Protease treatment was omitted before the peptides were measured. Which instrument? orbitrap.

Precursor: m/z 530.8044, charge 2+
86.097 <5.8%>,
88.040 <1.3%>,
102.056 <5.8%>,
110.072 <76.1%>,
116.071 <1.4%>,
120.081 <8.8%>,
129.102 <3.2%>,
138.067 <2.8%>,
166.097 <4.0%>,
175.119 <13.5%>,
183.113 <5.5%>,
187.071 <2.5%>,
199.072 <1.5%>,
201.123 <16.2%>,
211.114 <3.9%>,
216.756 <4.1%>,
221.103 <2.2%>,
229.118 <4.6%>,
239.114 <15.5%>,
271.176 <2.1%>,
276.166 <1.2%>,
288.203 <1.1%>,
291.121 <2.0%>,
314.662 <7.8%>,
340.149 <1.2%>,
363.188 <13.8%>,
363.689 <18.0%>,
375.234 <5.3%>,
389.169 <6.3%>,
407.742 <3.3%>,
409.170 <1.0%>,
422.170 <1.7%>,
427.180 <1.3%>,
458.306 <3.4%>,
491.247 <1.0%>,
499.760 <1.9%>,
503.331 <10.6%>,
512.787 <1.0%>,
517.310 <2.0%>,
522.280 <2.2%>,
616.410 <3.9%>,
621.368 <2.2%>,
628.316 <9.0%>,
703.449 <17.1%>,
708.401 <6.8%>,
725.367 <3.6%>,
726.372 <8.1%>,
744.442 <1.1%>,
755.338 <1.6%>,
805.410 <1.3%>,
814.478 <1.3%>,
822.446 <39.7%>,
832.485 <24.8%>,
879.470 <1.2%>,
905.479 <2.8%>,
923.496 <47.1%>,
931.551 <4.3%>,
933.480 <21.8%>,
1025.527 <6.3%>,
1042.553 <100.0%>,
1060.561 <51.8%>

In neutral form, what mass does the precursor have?
It is 1059.594 Da, since (m/z − 1.00728) × 2 gives that value.

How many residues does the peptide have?
Peptide length = 9 residues.

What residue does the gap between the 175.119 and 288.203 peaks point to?
The spacing of 113.084 matches leucine or isoleucine (L/I), whose residue mass is 113.084.

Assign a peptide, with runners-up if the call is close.
* EVESLKSIR: very high

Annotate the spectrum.
86.097 -> imm L/I, 102.056 -> a1, 175.119 -> y1, 201.123 -> a2, 229.118 -> b2, 271.176 -> y2-NH3, 288.203 -> y2, 340.149 -> b3-H2O, 375.234 -> y3, 407.742 -> y7-H2O++, 427.180 -> b4-H2O, 503.331 -> y4, 522.280 -> prec-NH3++, 616.410 -> y5, 703.449 -> y6, 814.478 -> y7-H2O, 832.485 -> y7, 931.551 -> y8
Probable second peptide in the scan: HTNSYGIIR [z=2] - 239.114 -> b2, 458.306 -> y4, 621.368 -> y5, 708.401 -> y6, 822.446 -> y7, 923.496 -> y8